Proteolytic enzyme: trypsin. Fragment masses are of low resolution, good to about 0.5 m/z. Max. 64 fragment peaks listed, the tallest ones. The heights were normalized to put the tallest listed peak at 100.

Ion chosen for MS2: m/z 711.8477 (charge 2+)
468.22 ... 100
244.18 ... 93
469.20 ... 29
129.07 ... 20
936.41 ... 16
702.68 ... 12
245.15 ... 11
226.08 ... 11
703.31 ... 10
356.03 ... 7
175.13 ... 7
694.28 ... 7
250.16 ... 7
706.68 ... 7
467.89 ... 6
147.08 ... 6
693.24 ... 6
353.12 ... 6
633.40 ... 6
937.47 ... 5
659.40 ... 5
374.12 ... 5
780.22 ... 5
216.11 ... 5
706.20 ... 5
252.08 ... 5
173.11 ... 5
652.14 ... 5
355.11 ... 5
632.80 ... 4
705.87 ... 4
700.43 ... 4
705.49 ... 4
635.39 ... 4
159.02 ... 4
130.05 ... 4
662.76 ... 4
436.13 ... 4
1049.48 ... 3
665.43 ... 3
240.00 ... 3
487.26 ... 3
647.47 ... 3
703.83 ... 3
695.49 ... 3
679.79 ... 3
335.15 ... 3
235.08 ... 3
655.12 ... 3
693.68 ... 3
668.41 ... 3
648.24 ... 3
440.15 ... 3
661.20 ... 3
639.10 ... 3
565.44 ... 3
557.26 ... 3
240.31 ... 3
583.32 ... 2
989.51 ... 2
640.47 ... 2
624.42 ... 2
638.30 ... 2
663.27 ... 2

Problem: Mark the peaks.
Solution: {"147.08": "y1", "250.16": "y2", "436.13": "y4", "652.14": "y6", "440.15": "y8++", "936.41": "y9", "1049.48": "y10", "632.80": "y12++", "159.02": "b2", "374.12": "b4", "487.26": "b5", "129.07": "y1-H2O", "356.03": "b4-H2O", "702.68": "p-H2O++", "937.47": "y9 iso1"}

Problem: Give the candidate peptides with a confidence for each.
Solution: TGSQIGVKSEGECK, probability 99%

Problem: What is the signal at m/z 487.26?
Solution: m/z 487.26 is labelled b5, which refers to the first 5 residues (TGSQI), charge 1+.